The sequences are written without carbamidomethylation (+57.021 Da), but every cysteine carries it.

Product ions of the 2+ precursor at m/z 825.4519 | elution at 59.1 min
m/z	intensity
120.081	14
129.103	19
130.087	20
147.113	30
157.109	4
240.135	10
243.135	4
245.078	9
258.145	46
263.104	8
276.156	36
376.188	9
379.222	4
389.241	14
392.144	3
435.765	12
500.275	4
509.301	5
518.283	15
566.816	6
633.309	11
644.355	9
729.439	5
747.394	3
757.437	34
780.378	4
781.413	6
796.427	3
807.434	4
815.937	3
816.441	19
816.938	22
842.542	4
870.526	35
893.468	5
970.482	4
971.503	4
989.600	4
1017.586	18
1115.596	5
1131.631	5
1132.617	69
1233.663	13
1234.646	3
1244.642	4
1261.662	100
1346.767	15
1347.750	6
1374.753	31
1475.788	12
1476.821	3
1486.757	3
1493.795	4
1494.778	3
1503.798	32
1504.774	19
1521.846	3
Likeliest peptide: RPYQVILFDEIEK (99%)
Mods: none; Error: +4.1 ppm; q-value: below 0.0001; Precursor neutral mass: 1648.889 Da
Ions assigned: 1261.662 [b_10+] | 1132.617 [b_9+] | 258.145 [y_2-H2O+] | 276.156 [y_2+] | 870.526 [b_7+] | 757.437 [b_6+] | 1503.798 [b_12+] | 1374.753 [b_11+] | 147.113 [y_1+] | 816.938 [prec-NH3++] | 130.087 [y_1-NH3+] | 129.103 [y_1-H2O+] | 816.441 [prec-H2O++] | 1017.586 [b_8+] | 518.283 [y_4+] | 120.081 [Imm-F] | 389.241 [y_3+] | 1233.663 [y_10+] | 1475.788 [y_12-H2O+] | 435.765 [b_7++] | 633.309 [y_5+] | 644.355 [b_5+] | 245.078 [internal DE] | 376.188 [internal LFD] | 263.104 [internal FD] | 566.816 [b_9++] | 729.439 [a_6+] | 509.301 [b_8++] | 893.468 [y_7+] | 1115.596 [b_9-NH3+] | 500.275 [y_4-H2O+] | 379.222 [b_6++] | 780.378 [y_6+] | 989.600 [a_8+] | 1244.642 [b_10-NH3+] | 243.135 [internal EI] | 1493.795 [y_12+] | 392.144 [internal FDE] | 1486.757 [b_12-NH3+] | 747.394 [y_12++]

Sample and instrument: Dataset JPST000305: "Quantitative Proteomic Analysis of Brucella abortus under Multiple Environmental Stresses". Taxon: Brucella abortus. Recorded for this sample: strain: 104-M; material: cells. The proteins had been digested by trypsin. Mass spectrometer: Q Exactive.